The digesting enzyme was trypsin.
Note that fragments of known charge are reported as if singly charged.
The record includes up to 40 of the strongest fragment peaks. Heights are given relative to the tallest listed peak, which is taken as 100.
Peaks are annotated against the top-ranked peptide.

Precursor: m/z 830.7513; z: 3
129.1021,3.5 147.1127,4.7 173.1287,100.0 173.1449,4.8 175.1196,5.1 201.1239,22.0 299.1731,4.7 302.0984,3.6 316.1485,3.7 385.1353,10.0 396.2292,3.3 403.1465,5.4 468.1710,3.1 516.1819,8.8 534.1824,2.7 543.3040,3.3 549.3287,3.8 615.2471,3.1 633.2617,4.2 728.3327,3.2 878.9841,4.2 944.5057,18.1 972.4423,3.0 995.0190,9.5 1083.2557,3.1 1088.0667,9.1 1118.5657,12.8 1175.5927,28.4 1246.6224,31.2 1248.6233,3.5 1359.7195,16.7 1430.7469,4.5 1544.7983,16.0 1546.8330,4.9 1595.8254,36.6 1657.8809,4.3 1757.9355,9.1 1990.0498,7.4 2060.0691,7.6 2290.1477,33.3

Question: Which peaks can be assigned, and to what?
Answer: 173.1287 -> a2; 2290.1477 -> y22; 1246.6224 -> y12; 1175.5927 -> y11; 201.1239 -> b2; 944.5057 -> y18++; 1359.7195 -> y13; 1544.7983 -> y15; 1118.5657 -> y10; 995.0190 -> y19++; 1088.0667 -> y21++; 2060.0691 -> y20; 403.1465 -> int DDAT; 147.1127 -> y1; 299.1731 -> int LNA; 1430.7469 -> y14; 1657.8809 -> y16; 878.9841 -> y17++; 549.3287 -> y5; 316.1485 -> b3; 302.0984 -> int DDA; 129.1021 -> y1-H2O

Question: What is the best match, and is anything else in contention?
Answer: TVDDATMVLNAIAGPDKNDSTTIK
ID confidence: 0.99

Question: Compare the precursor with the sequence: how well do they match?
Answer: Expected m/z 830.7513; deviation +0.1 ppm.